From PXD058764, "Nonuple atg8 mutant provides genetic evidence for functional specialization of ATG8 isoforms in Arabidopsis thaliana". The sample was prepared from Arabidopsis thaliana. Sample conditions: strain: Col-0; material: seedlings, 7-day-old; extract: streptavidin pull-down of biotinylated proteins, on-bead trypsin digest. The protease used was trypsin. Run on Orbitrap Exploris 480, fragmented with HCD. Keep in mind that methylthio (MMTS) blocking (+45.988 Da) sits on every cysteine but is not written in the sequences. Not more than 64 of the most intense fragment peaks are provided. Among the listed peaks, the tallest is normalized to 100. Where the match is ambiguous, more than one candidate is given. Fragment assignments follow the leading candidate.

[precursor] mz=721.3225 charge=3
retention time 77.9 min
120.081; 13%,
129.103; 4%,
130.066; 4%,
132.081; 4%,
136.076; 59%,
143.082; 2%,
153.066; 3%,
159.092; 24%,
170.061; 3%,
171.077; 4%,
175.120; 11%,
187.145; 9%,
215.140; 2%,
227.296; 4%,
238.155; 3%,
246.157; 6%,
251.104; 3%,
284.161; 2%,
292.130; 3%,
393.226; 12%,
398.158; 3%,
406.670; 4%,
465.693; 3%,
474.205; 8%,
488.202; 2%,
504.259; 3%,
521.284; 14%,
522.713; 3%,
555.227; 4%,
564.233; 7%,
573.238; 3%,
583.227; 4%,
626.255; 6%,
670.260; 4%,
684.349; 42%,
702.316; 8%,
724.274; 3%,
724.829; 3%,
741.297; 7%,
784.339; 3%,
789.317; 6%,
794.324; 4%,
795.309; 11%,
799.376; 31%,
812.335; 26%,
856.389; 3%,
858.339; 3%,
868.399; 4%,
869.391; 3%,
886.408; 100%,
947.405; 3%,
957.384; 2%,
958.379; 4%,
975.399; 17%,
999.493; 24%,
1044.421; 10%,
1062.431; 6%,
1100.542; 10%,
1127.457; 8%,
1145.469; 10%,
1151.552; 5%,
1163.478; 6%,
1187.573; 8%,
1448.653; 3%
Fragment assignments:
m/z 175.120: y1
m/z 246.157: y2
m/z 393.226: y3
m/z 521.284: y4
m/z 684.349: y5
m/z 799.376: y6
m/z 886.408: y7
m/z 999.493: y8
m/z 1100.542: y9
m/z 1187.573: y10
m/z 583.227: b5
m/z 670.260: b6
m/z 741.297: b7
m/z 812.335: b8
m/z 406.670: b8^2
m/z 975.399: b9
m/z 488.202: b9^2
m/z 1062.431: b10
m/z 1163.478: b11
m/z 504.259: y4-NH3
m/z 868.399: y7-H2O
m/z 794.324: b8-H2O
m/z 957.384: b9-H2O
m/z 1044.421: b10-H2O
m/z 522.713: b10-H2O^2
m/z 1145.469: b11-H2O
m/z 573.238: b11-H2O^2
m/z 784.339: a8
m/z 947.405: a9
m/z 143.082: internal AA
m/z 187.145: internal TL-CO
m/z 215.140: internal TL
m/z 251.104: internal YS
m/z 292.130: internal YQ
m/z 120.081: imm(F)
m/z 136.076: imm(Y)
m/z 159.092: imm(W)
Best candidate: WGDSHSAAYSTLSDYQFAR (confidence 99%)
Theoretical neutral mass: 2160.9501 Da; Mass error: -2.0 ppm; Intensity explained: 80%; Bonds covered: 14 of 18; Precursor neutral mass: 2160.946 Da; Order not shown by the fragments: W1-H5